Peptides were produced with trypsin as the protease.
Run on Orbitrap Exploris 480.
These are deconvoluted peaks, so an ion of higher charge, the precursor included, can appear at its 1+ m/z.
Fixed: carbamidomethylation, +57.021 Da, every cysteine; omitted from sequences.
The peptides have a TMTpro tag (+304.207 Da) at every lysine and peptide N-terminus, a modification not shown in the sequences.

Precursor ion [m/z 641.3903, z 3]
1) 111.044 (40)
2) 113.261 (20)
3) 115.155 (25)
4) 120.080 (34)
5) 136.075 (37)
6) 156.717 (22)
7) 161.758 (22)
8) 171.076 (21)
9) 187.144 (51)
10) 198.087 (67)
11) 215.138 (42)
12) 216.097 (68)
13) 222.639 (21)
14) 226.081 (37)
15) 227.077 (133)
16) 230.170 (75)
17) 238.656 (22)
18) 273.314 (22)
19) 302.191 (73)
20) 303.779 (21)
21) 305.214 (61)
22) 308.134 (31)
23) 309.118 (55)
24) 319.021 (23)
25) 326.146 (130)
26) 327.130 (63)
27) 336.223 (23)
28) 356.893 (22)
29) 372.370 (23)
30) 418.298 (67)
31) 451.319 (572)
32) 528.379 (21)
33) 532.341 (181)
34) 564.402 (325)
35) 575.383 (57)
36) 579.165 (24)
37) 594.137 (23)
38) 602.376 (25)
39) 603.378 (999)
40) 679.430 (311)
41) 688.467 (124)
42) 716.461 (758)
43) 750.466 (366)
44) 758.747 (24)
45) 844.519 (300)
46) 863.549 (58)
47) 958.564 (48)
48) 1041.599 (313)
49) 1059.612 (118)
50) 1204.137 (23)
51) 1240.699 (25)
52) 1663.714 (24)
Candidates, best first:
#1 LNAIQNTLADLK, secure
Chemical formula: C73[13C]14H150N18[15N]4O25 | Mass error: -0.1 ppm | Backbone bonds with an ion: 11 of 11
Annotated peaks:
internal TL-CO 187.144
internal NT-H2O 198.087
internal TL 215.138
internal NT 216.097
tag ion 305.214
b1 418.298
y1 451.319
b2 532.341
y2 564.402
a3 575.383
b3 603.378
y3 679.430
a4 688.467
b4 716.461
y4 750.466
b5 844.519
y5 863.549
b6 958.564
b7-H2O 1041.599
b7 1059.612